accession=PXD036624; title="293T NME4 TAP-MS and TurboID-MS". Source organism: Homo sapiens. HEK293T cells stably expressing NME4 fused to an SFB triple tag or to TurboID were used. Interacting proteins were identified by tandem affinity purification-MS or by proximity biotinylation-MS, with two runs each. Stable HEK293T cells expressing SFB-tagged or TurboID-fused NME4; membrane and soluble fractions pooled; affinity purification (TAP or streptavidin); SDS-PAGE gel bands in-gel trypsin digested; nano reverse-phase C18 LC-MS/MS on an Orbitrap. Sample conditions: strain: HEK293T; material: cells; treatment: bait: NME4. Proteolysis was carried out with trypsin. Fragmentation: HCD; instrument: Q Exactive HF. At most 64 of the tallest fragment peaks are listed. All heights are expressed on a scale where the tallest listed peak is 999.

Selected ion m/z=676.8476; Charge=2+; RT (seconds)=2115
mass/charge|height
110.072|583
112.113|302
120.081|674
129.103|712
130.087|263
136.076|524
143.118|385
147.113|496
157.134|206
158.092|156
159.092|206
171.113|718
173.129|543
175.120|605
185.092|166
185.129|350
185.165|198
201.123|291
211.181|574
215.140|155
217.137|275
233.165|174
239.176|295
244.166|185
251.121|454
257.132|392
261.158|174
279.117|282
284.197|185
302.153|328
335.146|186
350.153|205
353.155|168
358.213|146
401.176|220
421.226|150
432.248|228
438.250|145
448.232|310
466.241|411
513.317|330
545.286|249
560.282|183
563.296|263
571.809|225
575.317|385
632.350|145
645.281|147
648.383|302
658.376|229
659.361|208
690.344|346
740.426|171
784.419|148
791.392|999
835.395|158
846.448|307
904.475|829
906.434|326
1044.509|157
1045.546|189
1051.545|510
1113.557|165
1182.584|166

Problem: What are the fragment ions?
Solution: 791.392 is y7, 904.475 is y8, 171.113 is b2, 129.103 is y1-H2O, 120.081 is immonium F, 1051.545 is y9, 147.113 is y1, 575.317 is y5, 143.118 is a2, 690.344 is y6, 302.153 is b3, 130.087 is y1-NH3, 350.153 is int(AMF), 1182.584 is y10

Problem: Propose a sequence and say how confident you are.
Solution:
1. VAMFLTDSNNIK, secure, 99%

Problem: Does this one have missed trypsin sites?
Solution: Count: 0.